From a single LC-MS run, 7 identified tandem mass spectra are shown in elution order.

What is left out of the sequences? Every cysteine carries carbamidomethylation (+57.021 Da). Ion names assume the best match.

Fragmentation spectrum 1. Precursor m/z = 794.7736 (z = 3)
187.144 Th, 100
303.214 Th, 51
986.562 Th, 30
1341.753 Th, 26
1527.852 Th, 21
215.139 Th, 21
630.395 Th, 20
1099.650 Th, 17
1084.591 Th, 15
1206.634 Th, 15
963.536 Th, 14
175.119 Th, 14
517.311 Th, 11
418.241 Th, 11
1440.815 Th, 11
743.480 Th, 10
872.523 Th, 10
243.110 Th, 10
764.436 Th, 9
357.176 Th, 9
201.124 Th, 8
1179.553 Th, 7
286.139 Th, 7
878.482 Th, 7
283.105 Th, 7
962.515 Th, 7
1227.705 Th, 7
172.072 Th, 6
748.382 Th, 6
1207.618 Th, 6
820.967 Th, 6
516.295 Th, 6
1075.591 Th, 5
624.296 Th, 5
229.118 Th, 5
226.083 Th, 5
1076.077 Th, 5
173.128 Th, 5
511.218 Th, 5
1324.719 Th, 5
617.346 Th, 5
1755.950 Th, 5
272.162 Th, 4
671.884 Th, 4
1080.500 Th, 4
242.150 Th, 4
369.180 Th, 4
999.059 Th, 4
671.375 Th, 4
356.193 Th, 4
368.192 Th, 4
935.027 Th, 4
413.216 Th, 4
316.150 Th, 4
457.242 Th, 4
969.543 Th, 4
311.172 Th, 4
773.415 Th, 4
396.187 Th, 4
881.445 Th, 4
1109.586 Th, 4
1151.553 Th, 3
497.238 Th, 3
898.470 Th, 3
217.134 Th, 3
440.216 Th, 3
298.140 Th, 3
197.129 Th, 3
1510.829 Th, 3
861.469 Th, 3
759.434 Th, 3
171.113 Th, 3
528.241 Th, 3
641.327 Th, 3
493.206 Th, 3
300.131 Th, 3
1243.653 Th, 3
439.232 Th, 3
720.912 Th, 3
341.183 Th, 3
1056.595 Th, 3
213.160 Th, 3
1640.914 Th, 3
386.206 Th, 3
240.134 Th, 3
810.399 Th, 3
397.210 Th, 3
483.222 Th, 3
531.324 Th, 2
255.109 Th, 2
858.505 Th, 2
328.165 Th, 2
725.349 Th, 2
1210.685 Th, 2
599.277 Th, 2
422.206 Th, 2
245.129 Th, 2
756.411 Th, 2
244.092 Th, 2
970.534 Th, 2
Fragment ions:
187.144 → a2
303.214 → y2
986.562 → y8
1341.753 → y11
1527.852 → y13
215.139 → b2
630.395 → y5
1099.650 → y9
1084.591 → y20++
963.536 → y17++
175.119 → y1
517.311 → y4
418.241 → y3
1440.815 → y12
743.480 → y6
872.523 → y7
243.110 → internal NQ
764.436 → y13++
357.176 → internal LNE
201.124 → internal IS
286.139 → internal GLD
878.482 → y15++
1227.705 → y10
172.072 → internal GN
820.967 → y14++
1075.591 → y20-H2O++
229.118 → internal LD
226.083 → internal NE-H2O
1076.077 → y20-NH3++
173.128 → internal IS-CO
1324.719 → y11-NH3
1755.950 → y15
272.162 → b3
242.150 → internal QL
369.180 → b4-NH3
999.059 → y18++
671.375 → y11++
356.193 → internal NQL
368.192 → b4-H2O
935.027 → y16++
316.150 → internal DIS
457.242 → b5
969.543 → y8-NH3
497.238 → b6-NH3
440.216 → b5-NH3
298.140 → internal DIS-H2O
197.129 → b2-H2O
1510.829 → y13-NH3
171.113 → internal IG
300.131 → internal GNAG
439.232 → b5-H2O
720.912 → y12++
213.160 → internal IV
386.206 → b4
725.349 → b8-NH3
1210.685 → y10-NH3
244.092 → internal NE
Possible identities:
* TIGNAGLDISVNQLNEIIVDKR (confident)
Formula: C102H176N30O35 | Calculated monoisotopic mass: 2381.2914 Da | Explained intensity: 77% | Order not fixed by the main ion series: T1-I2

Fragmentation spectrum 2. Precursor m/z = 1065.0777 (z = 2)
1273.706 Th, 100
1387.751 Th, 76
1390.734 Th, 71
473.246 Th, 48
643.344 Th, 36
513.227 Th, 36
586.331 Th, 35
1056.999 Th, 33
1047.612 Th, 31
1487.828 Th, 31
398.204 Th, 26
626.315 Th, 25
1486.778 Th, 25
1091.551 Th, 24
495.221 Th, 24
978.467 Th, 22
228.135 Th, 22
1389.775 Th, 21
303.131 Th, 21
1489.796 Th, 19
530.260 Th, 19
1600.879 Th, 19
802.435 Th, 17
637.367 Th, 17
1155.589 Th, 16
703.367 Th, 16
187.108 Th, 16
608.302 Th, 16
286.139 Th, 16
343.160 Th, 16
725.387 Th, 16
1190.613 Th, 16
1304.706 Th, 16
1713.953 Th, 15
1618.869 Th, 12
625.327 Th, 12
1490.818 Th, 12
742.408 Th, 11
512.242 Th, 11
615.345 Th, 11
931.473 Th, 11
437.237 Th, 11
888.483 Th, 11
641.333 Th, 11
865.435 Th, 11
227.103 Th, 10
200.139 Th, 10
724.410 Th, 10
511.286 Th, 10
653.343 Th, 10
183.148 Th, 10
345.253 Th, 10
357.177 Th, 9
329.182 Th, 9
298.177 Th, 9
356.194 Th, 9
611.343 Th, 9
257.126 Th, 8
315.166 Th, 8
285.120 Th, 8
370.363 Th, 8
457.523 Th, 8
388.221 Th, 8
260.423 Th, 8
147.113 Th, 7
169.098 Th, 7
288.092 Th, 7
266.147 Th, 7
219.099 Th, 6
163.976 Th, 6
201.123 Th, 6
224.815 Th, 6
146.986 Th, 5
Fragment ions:
1273.706 → y11
1387.751 → y12
643.344 → b7
513.227 → b6-NH3
1047.612 → y9
398.204 → b5-H2O
626.315 → b7-NH3
303.131 → b4
530.260 → b6
703.367 → internal PISLYE
725.387 → b8-NH3
1713.953 → y15
625.327 → b7-H2O
742.408 → b8
615.345 → a7
345.253 → y3
329.182 → internal TLN
298.177 → internal PIS
285.120 → b4-H2O
147.113 → y1
Possible identities:
* SGGTLNLVNPEPISLYEVVK (confident)
Formula: C96H157N23O31 | Calculated monoisotopic mass: 2128.1416 Da | Explained intensity: 38% | Order not fixed by the main ion series: S1-T4, P10-E11, P12-E17

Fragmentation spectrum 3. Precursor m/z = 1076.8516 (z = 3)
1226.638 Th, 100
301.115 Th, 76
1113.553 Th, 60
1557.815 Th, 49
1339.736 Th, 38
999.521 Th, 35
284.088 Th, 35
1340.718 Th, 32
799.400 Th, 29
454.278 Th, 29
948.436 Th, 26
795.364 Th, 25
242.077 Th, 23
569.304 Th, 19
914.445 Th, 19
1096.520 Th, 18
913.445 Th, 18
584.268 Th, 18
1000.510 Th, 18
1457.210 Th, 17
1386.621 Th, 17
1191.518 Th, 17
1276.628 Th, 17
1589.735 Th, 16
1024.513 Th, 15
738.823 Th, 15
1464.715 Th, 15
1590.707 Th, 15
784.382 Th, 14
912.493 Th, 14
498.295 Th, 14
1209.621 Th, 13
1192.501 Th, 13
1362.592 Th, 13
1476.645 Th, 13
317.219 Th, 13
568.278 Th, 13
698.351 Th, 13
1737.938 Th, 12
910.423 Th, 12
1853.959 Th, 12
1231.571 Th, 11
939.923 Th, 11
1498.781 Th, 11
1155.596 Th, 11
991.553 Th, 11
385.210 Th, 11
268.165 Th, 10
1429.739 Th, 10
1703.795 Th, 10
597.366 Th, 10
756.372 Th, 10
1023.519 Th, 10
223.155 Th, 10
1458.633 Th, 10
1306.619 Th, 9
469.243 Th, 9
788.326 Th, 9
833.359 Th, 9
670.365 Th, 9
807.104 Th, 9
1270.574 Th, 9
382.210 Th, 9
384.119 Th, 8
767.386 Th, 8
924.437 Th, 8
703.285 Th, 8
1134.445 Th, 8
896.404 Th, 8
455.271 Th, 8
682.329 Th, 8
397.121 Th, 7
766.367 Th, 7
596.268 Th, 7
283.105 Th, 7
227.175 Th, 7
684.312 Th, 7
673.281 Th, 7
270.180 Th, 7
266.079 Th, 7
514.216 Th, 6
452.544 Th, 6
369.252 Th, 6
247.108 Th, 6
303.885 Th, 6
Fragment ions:
1226.638 → y11
301.115 → b3
1113.553 → y10
1339.736 → y12
999.521 → y9
284.088 → b3-NH3
799.400 → y7
454.278 → y4
569.304 → y5
1096.520 → y10-NH3
584.268 → internal PLGNSD
1464.715 → y27++
912.493 → y8
1209.621 → y11-NH3
317.219 → y3
568.278 → b6
698.351 → y6
1737.938 → y16
268.165 → internal PLG
469.243 → internal PLGNS
670.365 → y12++
382.210 → internal PLGN
682.329 → b7
283.105 → b3-H2O
227.175 → internal LI
Possible identities:
* NGEPLGNSDSIEYDGNNLILNSLTEDHIGK (fairly confident)
Formula: C136H214N38O53 | Calculated monoisotopic mass: 3227.5218 Da | Explained intensity: 45% | Order not fixed by the main ion series: N1-E3, P4-G6, S8-D14, G15-L18, I28-K30

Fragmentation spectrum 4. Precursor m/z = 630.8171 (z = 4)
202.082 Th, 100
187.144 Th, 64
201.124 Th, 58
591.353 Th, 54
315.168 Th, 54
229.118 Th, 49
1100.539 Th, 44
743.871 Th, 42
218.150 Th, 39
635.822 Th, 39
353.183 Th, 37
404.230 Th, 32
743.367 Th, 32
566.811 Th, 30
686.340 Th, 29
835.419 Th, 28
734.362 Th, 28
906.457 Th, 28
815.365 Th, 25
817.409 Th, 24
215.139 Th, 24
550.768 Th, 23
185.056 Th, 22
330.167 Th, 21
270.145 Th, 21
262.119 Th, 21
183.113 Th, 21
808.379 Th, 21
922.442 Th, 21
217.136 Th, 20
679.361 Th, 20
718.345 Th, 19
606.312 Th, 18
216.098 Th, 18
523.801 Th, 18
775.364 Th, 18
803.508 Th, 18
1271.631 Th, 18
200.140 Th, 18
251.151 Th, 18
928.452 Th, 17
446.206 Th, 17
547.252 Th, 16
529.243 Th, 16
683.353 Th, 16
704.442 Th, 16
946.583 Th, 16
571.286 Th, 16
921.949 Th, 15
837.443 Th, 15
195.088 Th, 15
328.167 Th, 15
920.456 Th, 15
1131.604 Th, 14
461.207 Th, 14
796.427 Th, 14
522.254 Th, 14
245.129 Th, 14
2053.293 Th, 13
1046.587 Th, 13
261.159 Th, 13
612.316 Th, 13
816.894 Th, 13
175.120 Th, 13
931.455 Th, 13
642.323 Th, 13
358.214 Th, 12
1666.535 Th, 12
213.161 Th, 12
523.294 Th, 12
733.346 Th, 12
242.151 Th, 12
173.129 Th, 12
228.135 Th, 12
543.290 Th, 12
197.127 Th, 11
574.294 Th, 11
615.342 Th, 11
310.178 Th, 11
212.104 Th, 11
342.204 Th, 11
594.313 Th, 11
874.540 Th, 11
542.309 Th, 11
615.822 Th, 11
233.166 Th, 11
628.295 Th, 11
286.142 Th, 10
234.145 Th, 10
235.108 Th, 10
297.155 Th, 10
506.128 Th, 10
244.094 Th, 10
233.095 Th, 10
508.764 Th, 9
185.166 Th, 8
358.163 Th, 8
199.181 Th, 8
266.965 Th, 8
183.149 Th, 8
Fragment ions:
202.082 → b2
201.124 → y2-NH3
315.168 → b3
1100.539 → y10
743.871 → y14++ 13C
218.150 → y2
635.822 → y12++
404.230 → y3
743.367 → y14++
686.340 → y13++
835.419 → y7
734.362 → y6
906.457 → y8
817.409 → y7-H2O
550.768 → y10++
185.056 → b2-NH3
330.167 → internal TID
808.379 → y15-NH3++
922.442 → y17-NH3++
606.312 → y5
775.364 → b7
200.140 → y2-H2O
446.206 → b4
547.252 → b5
529.243 → b5-H2O
921.949 → y17-H2O++
461.207 → internal MTID
522.254 → y9++
816.894 → y15++
642.323 → b6-H2O
228.135 → internal GIG
342.204 → internal IDL
297.155 → b3-H2O
Possible identities:
* SNLMTIDLFNTGIGHATQMAWAK (confident)
Formula: C111H174N30O33S2 | Calculated monoisotopic mass: 2519.2301 Da | Explained intensity: 45% | Order not fixed by the main ion series: S1-N2, I6-D7, G12-I13, M19-A20, A22-K23

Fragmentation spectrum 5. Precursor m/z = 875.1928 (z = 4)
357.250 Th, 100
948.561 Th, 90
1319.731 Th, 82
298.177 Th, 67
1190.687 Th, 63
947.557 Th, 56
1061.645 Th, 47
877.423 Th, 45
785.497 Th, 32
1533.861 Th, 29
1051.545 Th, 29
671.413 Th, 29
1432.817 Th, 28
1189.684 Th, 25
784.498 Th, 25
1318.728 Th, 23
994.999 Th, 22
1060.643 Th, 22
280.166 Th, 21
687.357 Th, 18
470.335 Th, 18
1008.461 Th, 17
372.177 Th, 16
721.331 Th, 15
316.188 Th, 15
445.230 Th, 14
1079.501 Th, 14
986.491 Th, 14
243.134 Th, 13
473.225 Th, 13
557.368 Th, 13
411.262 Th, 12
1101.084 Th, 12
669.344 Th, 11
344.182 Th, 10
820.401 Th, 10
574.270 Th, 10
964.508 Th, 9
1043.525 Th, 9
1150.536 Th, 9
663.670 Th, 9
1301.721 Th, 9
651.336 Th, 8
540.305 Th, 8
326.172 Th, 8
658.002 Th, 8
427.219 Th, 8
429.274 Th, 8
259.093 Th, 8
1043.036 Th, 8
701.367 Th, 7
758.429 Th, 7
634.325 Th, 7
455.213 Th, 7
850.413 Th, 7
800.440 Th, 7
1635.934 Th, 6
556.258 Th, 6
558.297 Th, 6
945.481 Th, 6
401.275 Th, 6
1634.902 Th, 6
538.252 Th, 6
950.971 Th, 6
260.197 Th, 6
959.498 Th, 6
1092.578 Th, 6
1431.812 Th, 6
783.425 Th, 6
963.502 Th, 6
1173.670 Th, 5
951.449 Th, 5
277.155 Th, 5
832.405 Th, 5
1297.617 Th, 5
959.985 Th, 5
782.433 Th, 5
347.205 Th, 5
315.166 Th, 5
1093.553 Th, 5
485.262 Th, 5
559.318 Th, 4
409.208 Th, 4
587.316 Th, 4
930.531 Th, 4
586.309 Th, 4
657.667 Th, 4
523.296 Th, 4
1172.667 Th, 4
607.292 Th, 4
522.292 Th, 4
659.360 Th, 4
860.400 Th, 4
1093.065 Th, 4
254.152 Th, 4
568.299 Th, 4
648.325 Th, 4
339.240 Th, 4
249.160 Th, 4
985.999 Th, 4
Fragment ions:
877.423 → y8
1051.545 → b19++
994.999 → b18++
1008.461 → y9
721.331 → y6
1079.501 → y10
986.491 → b18-NH3++
1101.084 → b20++
820.401 → y7
964.508 → b27+++
1150.536 → y11
663.670 → b18+++
1043.036 → b19-NH3++
701.367 → b19+++
950.971 → b17-NH3++
959.498 → b17++
1092.578 → b20-NH3++
783.425 → b21+++
1297.617 → y12
347.205 → y3
607.292 → y5
860.400 → y8-NH3
985.999 → b18-H2O++
Possible identities:
* QGGLVQLPDRPHEQTNFAIVFAAMGVNMETAR (fairly confident)
Formula: C152H241N45O46S2 | Calculated monoisotopic mass: 3496.7344 Da | Explained intensity: 18% | Order not fixed by the main ion series: Q1-F17, M28-E29, T30-R32
Probably co-isolated: ITTLEEIYLNSLPIK (2+, m/z 874.00): y2 260.197, b3 316.188, y3 357.250, b4 429.274, y4 470.335, y5 557.368, y6 671.413, b6 687.357, y7 784.498, b7 800.440, y8 947.557, b8 963.502, y9 1060.643, y10 1189.684, y11 1318.728, y12 1431.812

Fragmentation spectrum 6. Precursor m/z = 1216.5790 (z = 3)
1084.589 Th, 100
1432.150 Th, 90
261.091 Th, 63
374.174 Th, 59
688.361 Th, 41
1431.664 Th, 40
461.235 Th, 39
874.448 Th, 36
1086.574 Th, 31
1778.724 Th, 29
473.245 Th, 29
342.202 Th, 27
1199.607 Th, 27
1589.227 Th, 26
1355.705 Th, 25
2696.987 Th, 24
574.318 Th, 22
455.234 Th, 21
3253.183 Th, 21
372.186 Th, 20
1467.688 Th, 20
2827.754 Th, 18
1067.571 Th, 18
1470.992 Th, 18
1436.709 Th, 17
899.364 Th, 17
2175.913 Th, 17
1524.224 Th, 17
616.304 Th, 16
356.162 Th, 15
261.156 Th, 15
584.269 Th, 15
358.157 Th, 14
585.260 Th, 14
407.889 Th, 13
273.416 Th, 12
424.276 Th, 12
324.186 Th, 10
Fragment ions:
1084.589 → y9
261.091 → b2
374.174 → b3
688.361 → y6
1431.664 → y26++
461.235 → y4
874.448 → y7
473.245 → b4
342.202 → internal LVE
1199.607 → y10
1355.705 → y12
574.318 → y5
455.234 → b4-H2O
372.186 → y3-H2O
1067.571 → y9-NH3
356.162 → b3-H2O
261.156 → y2
584.269 → b5-H2O
Possible identities:
* EMLVELAPEDAYDHAGGPYSFGVDPIWNIAENK (fairly confident)
Formula: C165H239N39O53S | Calculated monoisotopic mass: 3646.6926 Da | Explained intensity: 58% | Order not fixed by the main ion series: E1-M2, E5-A7, P8-F21, G22-V23, P25-I26, A30-E31, N32-K33

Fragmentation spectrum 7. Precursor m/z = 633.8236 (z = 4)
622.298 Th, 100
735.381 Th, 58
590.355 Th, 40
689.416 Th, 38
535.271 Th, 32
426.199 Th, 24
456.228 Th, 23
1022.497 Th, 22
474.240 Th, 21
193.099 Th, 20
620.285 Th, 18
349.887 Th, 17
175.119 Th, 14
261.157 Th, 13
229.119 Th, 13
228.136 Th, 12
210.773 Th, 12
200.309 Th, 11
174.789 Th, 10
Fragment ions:
622.298 → y5
735.381 → y6
535.271 → y4
426.199 → internal PVND
456.228 → b4-H2O
1022.497 → y9
474.240 → b4
175.119 → y1
229.119 → internal ID
Possible identities:
* QMITPVNDWVNVIDTALSSCIR (fairly confident)
Formula: C109H178N30O35S2 | Calculated monoisotopic mass: 2531.2512 Da | Explained intensity: 62% | Order not fixed by the main ion series: Q1-T4, P5-I13, D14-A16, S19-I21

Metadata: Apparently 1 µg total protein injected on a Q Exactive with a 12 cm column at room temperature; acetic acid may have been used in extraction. Protein digestion was performed with trypsin. Which fragmentation method? HCD.